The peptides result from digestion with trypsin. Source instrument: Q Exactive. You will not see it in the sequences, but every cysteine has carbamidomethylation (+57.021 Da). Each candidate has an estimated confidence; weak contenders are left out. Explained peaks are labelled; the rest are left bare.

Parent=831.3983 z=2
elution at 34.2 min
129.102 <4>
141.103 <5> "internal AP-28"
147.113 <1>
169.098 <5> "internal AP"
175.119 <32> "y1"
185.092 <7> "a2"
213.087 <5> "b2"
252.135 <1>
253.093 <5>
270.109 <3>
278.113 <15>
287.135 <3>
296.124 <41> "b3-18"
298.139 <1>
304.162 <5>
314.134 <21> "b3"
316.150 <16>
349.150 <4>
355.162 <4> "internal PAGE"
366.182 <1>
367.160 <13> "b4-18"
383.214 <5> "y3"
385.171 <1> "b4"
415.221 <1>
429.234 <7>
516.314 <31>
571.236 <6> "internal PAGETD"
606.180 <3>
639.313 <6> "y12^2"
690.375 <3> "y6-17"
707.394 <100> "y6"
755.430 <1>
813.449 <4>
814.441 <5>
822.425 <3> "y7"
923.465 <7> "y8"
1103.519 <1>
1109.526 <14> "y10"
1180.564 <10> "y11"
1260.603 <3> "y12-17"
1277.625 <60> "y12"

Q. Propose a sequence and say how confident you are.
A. {"DPTAPAGETDPNLHAR": "high"}

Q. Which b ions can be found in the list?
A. b2, b3 and b4.

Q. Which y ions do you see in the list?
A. y1, y3, y6, y7, y8, y10, y11 and y12.

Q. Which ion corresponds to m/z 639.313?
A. At m/z 639.313 the ion is y12^2, which denotes the last 12 residues (PAGETDPNLHAR), charge 2+.

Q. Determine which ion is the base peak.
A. At m/z 707.394: y6, corresponding to the last 6 residues (PNLHAR), charge 1+.